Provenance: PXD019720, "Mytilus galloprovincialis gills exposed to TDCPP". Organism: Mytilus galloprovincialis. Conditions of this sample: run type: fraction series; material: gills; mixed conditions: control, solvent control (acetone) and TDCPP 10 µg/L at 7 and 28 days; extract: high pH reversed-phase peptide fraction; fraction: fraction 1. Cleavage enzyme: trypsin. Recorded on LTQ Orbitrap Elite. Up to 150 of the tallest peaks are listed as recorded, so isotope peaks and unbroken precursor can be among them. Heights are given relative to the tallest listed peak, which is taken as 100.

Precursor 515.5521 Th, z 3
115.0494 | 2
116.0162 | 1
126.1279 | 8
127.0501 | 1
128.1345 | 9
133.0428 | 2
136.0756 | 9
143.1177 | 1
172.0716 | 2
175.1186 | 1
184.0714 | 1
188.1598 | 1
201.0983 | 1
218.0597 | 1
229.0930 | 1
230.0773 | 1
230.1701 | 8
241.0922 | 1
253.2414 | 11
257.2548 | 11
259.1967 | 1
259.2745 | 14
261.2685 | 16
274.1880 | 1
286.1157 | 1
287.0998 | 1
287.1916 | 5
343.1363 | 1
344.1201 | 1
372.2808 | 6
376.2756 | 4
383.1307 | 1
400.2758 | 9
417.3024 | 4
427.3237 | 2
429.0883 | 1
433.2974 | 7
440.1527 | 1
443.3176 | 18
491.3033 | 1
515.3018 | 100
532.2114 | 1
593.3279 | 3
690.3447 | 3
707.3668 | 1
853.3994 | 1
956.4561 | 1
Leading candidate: GGGGGGDGC[+57.0215]YNC[+57.0215]GK[+229.1629]
Est. probability: 0.99
Mods: carbamidomethylation on C9, carbamidomethylation on C12 and a TMT 6/10/11-plex tag on K14
Calculated mass: 1543.6347 Da
Precursor mass error: -0.1 ppm
Intensity explained: 24%
Bonds covered: 9 of 13
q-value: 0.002
Protein's organism: Mytilus galloprovincialis
Neutral mass: 1543.634 Da
Order taken from the database: D7-Y10
Peak assignments:
mz,ion
136.0756,imm. Y
128.1345,reporter
230.1701,cleaved tag
126.1279,reporter
433.2974,y2
376.2756,y1
690.3447,y4-NH3
593.3279,y3
133.0428,imm. C(cam)
115.0494,b2
172.0716,b3
853.3994,y5-NH3
707.3668,y4
229.0930,b4
287.0998,int GGGD
440.1527,b7-H2O
286.1157,b5
343.1363,b6
230.0773,int GGD
201.0983,a4